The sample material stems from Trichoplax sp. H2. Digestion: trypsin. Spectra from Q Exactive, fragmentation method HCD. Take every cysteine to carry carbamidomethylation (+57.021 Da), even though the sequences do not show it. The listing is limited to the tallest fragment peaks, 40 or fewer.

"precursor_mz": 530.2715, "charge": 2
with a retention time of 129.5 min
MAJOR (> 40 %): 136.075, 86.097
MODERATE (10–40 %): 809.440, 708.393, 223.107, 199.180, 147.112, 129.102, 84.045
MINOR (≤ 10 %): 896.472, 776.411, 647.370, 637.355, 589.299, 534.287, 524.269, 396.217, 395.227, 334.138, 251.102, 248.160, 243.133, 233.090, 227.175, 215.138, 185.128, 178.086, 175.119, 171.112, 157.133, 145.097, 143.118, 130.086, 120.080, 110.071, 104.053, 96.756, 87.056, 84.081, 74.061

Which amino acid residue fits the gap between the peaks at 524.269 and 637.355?
Peak-to-peak difference 113.086; matches leucine or isoleucine (L/I), residue mass 113.084.

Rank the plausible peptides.
YSTALEFTK
Confidence: firm

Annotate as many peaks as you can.
74.061 = imm. T | 84.045 = imm. E-H2O | 84.081 = imm. K-NH3 | 86.097 = imm. L/I | 120.080 = imm. F | 129.102 = y1-H2O | 130.086 = y1-NH3 | 136.075 = imm. Y | 147.112 = y1 | 157.133 = int. AL-CO | 185.128 = int. AL | 215.138 = int. LE-CO | 223.107 = a2 | 233.090 = b2-H2O | 243.133 = int. LE | 248.160 = y2 | 251.102 = b2 | 334.138 = b3-H2O | 395.227 = y3 | 396.217 = y7-H2O^2+ | 524.269 = y4 | 637.355 = y5 | 708.393 = y6 | 809.440 = y7 | 896.472 = y8

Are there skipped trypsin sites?
None present.

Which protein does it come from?
ERAP1-like C-terminal domain-containing protein (TRIADDRAFT_55462, B3RUY9, Trichoplax adhaerens), residues 4 to 12.

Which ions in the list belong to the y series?
y1, y2, y3, y4, y5, y6, y7 and y8.

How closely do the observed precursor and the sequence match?
Referenced to the computed m/z of 530.2715, the error is 0.0 ppm.